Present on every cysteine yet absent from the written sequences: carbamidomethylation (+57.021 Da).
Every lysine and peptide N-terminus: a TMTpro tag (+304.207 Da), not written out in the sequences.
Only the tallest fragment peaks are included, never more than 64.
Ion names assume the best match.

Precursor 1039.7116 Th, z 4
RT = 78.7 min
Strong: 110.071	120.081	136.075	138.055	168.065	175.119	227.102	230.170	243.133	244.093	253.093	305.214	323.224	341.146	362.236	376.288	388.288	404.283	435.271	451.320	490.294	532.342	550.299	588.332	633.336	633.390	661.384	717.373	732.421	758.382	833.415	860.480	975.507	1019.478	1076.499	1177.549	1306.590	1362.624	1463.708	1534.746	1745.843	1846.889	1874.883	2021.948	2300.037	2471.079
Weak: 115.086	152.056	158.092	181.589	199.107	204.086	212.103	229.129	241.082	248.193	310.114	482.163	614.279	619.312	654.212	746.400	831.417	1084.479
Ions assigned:
  362.236 b1
  588.332 b3
  717.373 b4
  831.417 b5
  619.312 b8^2
  1463.708 b10
  1534.746 b11
  1745.843 b13
  1874.883 b14
  2021.948 b15
  2300.037 b17
  243.133 y2-H2O
  1846.889 a14
  310.114 int. GDH
  341.146 int. PNE
  482.163 int. DHDN
  110.071 H immonium
  120.081 F immonium
  136.075 Y immonium
  305.214 tag ion
Best match: GPEENYSRPEAPNEFYDGDHDNDKES[Phospho]DVEI, probability 70%; alternatively GPEENYSRPEAPNEFY[Phospho]DGDHDNDKESDVEI, probability 20%
Too few site-determining ions to place the modification firmly.
Protein match: Histone deacetylase 3 (Hdac3, O88895); Location: 399-428; Measured neutral mass: 4154.817 Da

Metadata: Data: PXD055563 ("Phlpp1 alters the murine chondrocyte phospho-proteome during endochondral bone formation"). Organism: Mus musculus. Conditions of this sample: material: chondrocytes; extract: phosphopeptide enriched (Fe-NTA); fraction: 04. The protease used was trypsin. Analysis was carried out on Orbitrap Fusion Lumos.